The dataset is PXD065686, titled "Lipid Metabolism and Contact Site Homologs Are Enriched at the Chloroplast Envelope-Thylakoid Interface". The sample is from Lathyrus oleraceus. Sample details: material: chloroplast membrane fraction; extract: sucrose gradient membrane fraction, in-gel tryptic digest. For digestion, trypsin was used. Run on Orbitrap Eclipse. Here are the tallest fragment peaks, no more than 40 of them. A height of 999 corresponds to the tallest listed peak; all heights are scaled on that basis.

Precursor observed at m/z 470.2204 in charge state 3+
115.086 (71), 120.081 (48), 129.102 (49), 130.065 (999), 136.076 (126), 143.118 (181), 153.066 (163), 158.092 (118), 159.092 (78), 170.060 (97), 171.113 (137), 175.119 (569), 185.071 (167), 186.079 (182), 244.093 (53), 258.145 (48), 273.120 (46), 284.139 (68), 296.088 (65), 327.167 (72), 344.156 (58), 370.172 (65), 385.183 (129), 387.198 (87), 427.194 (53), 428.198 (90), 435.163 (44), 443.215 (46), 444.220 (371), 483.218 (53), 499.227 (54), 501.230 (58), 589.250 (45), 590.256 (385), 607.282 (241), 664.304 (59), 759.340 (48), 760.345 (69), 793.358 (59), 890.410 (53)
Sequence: VASSSSPWYGPDR [99%]
Modified residues: none
Chemical formula: C62H89N17O21
Monoisotopic mass: 1407.6419 Da
Mass error: -1.8 ppm
Taxon: Pisum sativum
Measured neutral mass: 1407.639 Da
Peak assignments: 175.119 [y1], 387.198 [y3], 444.220 [y4], 607.282 [y5], 793.358 [y6], 890.410 [y7], 171.113 [b2], 258.145 [b3], 158.092 [y1-NH3], 273.120 [y2-NH3], 370.172 [y3-NH3], 427.194 [y4-NH3], 590.256 [y5-NH3], 327.167 [b4-H2O], 501.230 [b6-H2O], 143.118 [a2], 284.139 [PW internal], 136.076 [Imm-Y], 159.092 [Imm-W]